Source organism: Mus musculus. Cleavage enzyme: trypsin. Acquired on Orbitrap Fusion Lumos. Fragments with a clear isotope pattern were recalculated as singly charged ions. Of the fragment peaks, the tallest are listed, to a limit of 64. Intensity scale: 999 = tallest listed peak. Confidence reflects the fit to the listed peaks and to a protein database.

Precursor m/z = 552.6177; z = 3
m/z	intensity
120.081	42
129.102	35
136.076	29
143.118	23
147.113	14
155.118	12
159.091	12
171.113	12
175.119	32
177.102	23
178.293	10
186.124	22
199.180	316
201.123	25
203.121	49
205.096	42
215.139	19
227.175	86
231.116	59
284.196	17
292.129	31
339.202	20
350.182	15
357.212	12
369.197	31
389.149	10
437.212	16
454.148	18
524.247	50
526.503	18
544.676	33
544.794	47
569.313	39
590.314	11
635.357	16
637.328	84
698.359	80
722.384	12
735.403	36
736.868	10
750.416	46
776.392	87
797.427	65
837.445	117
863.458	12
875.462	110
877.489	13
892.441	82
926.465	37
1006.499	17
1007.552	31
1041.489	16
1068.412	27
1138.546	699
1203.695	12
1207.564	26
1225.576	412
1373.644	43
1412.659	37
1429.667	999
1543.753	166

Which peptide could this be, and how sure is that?
IIGFSPDEVESIH(cam)R
ID confidence: 90%

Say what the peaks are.
175.119 y1; 369.197 y2; 569.313 y4; 698.359 y5; 797.427 y6; 926.465 y7; 1041.489 y8; 1138.546 y9; 1225.576 y10; 1429.667 y12; 227.175 b2; 284.196 b3; 1207.564 y10-18; 199.180 a2; 143.118 int. IG-28; 171.113 int. IG; 177.102 int. GF-28; 201.123 int. SI; 205.096 int. GF; 292.129 int. GFS; 524.247 int. ESIH(cam); 120.081 immonium F

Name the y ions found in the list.
y1, y2, y4, y5, y6, y7, y8, y9, y10 and y12.